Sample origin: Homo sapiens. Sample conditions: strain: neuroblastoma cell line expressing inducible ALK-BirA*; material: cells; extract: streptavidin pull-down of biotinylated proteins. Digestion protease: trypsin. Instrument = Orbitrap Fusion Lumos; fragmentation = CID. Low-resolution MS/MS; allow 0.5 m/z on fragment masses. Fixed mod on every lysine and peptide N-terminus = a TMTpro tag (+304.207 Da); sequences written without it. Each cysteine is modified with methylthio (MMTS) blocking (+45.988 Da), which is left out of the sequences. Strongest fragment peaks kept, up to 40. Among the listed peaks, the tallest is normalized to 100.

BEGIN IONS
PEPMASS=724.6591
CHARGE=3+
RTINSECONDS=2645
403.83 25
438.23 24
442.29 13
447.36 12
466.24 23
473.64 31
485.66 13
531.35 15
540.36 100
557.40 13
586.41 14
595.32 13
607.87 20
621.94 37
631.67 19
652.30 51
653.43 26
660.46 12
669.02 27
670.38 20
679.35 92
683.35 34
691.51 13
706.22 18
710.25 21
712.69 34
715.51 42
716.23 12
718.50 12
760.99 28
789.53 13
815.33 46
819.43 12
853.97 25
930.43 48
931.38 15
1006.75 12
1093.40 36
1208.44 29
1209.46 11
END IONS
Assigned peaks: b5^2 = 403.83, b1 = 442.29, b6^2 = 447.36, y4 = 466.24, b8-H2O^2 = 531.35, b8^2 = 540.36, b3 = 586.41, y5 = 595.32, b9^2 = 621.94, y6 = 652.30, y6 M+1 = 653.43, b10-H2O^2 = 670.38, b10^2 = 679.35, y13^2 = 712.69, b11^2 = 760.99, b12^2 = 789.53, y7 = 815.33, b13^2 = 853.97, y8 = 930.43, y8 M+1 = 931.38, y9 = 1093.40, y10 = 1208.44, y10 M+1 = 1209.46
Putative peptide: HGSYGSADYDYGESGFR
Confidence: very strong
Mods: only the fixed ones | Formula: C89[13C]7H131N23[15N]2O33 | Theoretical neutral mass: 2170.9517 Da | Share of listed intensity explained: 68% | Source protein: Filaggrin (FLG, P20930) | Neutral mass: 2170.955 Da | Order taken from the database: G2-S3, S14-R17